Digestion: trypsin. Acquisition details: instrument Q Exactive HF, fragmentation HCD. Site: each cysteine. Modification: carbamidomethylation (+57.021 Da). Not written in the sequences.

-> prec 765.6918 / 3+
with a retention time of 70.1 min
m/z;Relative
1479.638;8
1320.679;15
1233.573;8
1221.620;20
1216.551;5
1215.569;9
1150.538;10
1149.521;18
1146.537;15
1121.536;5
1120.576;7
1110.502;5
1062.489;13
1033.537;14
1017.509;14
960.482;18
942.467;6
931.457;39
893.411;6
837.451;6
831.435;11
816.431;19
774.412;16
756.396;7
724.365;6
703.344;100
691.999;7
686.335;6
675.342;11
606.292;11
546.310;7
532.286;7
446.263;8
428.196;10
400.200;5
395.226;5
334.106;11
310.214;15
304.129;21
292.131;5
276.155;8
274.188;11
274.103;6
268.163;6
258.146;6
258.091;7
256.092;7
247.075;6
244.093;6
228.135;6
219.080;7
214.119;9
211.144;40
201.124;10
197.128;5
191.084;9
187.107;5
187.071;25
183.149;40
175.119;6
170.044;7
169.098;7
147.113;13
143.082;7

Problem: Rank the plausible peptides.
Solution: ELRFEVGEGESMDLPCGLEK - almost certain, 99%

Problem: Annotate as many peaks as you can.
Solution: 147.113 = y1 | 183.149 = int LP-CO | 187.071 = int GE | 191.084 = int SM-CO | 211.144 = int LP | 219.080 = int SM | 244.093 = int GEG | 247.075 = int MD | 256.092 = int GES-H2O | 258.091 = int PC | 258.146 = y2-H2O | 274.103 = int GES | 276.155 = y2 | 334.106 = int SMD | 400.200 = y7-NH3++ | 428.196 = int LPCG | 446.263 = y4 | 532.286 = int RFEV | 546.310 = b4 | 606.292 = y5 | 675.342 = b5 | 703.344 = y6 | 756.396 = b6-H2O | 774.412 = b6 | 816.431 = y7 | 831.435 = b7 | 931.457 = y8 | 942.467 = b8-H2O | 960.482 = b8 | 1017.509 = b9 | 1062.489 = y9 | 1146.537 = b10 | 1149.521 = y10 | 1215.569 = b11-H2O | 1216.551 = b11-NH3 | 1233.573 = b11 | 1479.638 = b13

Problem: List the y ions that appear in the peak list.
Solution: y1, y2, y4, y5, y6, y7, y8, y9 and y10.

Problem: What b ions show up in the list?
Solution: b4, b5, b6, b7, b8, b9, b10, b11 and b13.

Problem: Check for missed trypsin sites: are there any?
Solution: missed=1; after R3.